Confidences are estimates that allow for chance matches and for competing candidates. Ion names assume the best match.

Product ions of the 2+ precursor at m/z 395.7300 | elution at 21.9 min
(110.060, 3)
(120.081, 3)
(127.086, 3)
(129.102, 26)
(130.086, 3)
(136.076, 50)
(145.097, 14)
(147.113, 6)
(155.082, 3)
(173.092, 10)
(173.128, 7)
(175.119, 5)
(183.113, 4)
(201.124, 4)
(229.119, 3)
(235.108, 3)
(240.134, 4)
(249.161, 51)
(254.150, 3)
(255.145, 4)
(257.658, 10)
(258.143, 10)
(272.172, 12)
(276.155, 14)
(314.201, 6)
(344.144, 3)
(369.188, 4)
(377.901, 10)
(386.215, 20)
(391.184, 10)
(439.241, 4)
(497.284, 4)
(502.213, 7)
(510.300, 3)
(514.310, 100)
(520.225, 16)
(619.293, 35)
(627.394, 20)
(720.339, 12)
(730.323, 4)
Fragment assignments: 136.08 is Y immonium; 175.12 is y1; 249.16 is a2; 255.15 is y2-NH3; 257.66 is y4(2+); 272.17 is y2; 314.20 is y5(2+); 369.19 is y3-NH3; 386.22 is y3; 497.28 is y4-NH3; 514.31 is y4; 627.39 is y5
Peptide: YIKNPR
Reliability: 0.99
Modifications: none
Elemental formula: C36H59N11O9
Theoretical neutral mass: 789.4497 Da
Error: -5.4 ppm
Share of listed intensity explained: 56%
Bonds covered: 5 of 5
From protein: T-complex protein 1 subunit gamma (CCT3, P49368)
Species: Homo sapiens
Precursor neutral mass: 789.445 Da
Residues the ladder does not order: none

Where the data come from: Biological source: Homo sapiens. Digestion protease: trypsin. Method used for fragmentation: HCD.